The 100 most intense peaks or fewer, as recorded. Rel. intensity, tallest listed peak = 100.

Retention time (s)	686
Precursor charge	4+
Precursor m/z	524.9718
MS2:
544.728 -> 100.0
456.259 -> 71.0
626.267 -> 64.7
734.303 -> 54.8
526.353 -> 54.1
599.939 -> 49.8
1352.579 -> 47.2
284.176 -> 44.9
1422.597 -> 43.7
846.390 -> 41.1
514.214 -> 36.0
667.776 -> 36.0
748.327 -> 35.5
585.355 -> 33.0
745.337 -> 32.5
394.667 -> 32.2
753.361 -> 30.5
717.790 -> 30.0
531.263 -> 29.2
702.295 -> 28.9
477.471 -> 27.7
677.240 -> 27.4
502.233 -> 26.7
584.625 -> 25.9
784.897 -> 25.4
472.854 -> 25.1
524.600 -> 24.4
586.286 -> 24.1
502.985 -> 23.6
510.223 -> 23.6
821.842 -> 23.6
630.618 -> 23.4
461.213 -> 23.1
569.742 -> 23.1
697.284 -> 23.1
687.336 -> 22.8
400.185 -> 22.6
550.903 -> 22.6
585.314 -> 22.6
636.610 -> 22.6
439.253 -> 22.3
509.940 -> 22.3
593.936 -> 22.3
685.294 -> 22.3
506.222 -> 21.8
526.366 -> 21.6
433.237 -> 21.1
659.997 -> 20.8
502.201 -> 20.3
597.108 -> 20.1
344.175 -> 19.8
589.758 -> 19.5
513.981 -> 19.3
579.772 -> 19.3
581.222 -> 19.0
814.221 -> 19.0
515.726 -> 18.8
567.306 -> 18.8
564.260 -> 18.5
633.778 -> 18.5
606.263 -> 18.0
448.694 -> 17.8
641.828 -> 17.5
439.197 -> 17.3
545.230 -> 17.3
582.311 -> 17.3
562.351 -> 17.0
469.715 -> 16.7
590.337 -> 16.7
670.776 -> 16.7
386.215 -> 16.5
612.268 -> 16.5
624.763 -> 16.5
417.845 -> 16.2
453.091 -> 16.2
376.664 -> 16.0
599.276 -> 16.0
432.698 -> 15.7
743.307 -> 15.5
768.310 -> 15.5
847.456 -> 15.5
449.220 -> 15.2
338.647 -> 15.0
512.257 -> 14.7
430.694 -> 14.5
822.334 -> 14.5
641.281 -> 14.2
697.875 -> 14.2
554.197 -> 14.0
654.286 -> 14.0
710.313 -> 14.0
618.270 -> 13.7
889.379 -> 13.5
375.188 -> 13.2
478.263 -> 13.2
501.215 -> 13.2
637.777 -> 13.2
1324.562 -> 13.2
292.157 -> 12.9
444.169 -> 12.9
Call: (cam)-DEYERHNSYTC(cam)EATHK [long shot] / DEYERH(cam)NSYTC(cam)EATHK [long shot]
What each peak is (top candidate): b_8^2 (544.73), y_4 (456.26), b_9^2 (626.27), b_10 (1352.58), y_2 (284.18), y_7 (846.39), b_10-H2O^2 (667.78), y_6 (745.34), y_5 (585.31), y_5-H2O (567.31), b_8^2 isotope (545.23), b_9^3 (417.85), y_14^3 (599.28), b_7^2 (501.22)

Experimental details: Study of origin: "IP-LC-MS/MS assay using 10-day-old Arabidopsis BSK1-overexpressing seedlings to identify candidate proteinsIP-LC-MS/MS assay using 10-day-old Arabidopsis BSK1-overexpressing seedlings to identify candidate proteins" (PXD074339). The sample was obtained from Arabidopsis thaliana. The peptides result from digestion with trypsin. MS/MS on timsTOF Pro, fragmentation by CID.